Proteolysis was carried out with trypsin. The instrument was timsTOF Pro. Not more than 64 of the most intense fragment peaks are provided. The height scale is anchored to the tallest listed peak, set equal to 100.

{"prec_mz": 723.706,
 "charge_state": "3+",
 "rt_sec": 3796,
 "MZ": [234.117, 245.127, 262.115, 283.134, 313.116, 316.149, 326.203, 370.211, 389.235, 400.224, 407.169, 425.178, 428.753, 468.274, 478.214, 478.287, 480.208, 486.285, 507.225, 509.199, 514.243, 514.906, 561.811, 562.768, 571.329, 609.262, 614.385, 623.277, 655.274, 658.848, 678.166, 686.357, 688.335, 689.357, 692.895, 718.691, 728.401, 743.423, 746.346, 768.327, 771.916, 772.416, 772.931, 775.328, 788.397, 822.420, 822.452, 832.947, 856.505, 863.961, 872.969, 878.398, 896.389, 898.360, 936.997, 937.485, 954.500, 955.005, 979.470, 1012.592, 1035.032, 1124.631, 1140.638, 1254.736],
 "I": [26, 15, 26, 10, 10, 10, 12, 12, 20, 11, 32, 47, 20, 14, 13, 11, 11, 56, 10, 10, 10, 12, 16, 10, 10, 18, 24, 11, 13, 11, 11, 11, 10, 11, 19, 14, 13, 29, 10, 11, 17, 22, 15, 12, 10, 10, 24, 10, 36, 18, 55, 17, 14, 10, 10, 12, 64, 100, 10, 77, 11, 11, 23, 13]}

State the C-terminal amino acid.
K (lysine).

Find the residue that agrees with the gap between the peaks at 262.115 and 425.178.
It works out to 163.063, which fits tyrosine (Y) (residue mass 163.063).

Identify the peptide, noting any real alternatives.
NFYTTSAMLQGVLEKPLEK, 99%

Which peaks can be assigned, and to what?
  389.235 y3+
  486.285 y4+
  614.385 y5+
  743.423 y6+
  856.505 y7+
  428.753 y7++
  478.287 y8++
  1012.592 y9+
  1140.638 y10+
  692.895 y12++
  728.401 y13++
  771.916 y14++
  822.452 y15++
  872.969 y16++
  954.500 y17++
  262.115 b2+
  425.178 b3+
  468.274 y4-H2O+
  863.961 y16-H2O++
  407.169 b3-H2O+
  509.199 b4-NH3+
  609.262 b5-H2O+
  898.360 b8-H2O+
  234.117 a2+
  245.127 internal ML
  772.416 y14++ iso1
  955.005 y17++ iso1

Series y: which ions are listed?
y3, y4, y5, y6, y7, y8, y9, y10, y12, y13, y14, y15, y16 and y17.

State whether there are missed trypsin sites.
No site was missed.

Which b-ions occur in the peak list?
b2 and b3.